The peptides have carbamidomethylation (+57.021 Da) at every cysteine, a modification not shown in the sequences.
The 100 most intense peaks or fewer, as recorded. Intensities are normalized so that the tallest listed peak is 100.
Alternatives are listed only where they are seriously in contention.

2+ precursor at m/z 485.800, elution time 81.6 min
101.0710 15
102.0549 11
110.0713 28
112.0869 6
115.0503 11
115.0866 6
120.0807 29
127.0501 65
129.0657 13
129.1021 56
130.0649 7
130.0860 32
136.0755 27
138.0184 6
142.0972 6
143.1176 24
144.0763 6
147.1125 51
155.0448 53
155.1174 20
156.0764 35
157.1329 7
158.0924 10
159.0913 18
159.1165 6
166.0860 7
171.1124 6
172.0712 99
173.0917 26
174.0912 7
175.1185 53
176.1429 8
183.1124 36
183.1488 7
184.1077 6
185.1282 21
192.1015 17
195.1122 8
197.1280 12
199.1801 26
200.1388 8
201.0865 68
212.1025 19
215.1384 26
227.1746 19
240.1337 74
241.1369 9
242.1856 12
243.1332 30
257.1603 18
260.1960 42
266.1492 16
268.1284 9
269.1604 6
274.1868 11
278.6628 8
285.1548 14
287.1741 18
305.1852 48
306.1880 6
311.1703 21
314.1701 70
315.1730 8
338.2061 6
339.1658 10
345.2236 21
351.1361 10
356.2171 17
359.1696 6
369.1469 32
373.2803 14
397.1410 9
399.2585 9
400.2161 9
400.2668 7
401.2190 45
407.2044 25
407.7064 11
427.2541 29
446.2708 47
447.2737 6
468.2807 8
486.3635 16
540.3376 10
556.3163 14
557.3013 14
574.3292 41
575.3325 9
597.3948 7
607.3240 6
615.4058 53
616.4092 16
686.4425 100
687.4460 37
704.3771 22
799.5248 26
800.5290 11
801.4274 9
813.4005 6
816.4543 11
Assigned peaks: 147.1125 y1 +K, 260.1960 y2 +L, 373.2803 y3 +L, 615.4058 y5 +EL, 686.4425 y6 +A, 799.5248 y7 +I, 400.2668 y7^2, 172.0712 b2 +GN, 285.1548 b3 +I, 129.1021 y1-H2O, 130.0860 y1-NH3, 242.1856 y2-H2O, 597.3948 y5-H2O, 155.0448 b2-NH3, 268.1284 b3-NH3, 339.1658 b4-NH3, 144.0763 a2, 257.1603 a3, 314.1701 int IAE, 338.2061 int ELL-H2O, 356.2171 int ELL, 427.2541 int IAEL, 102.0549 immonium E, 315.1730 int IAE isotope, 616.4092 y5 isotope, 687.4460 y6 isotope, 800.5290 y7 isotope
Match: GNIAELLLK (very strong, 98%)
Modifications: none
Elemental formula: C44H79N11O13
Theoretical neutral mass: 969.5859 Da
Bond coverage: 6 of 8
Protein match: Staphylococcal nuclease domain-containing protein 1 (Bma-tsn-1, A0A1I9G1A5)
Location: 275-283
Neutral mass: 969.585 Da

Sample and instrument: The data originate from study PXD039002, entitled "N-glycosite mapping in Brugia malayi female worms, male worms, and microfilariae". In terms of species, the sample is from Brugia malayi. Conditions of this sample: material: microfilariae; time: microfilariae; treatment: PNGase F deglycosylation in 18O water; extract: total tryptic peptides (no enrichment). The proteins had been digested by trypsin. These are HCD spectra acquired on Q Exactive.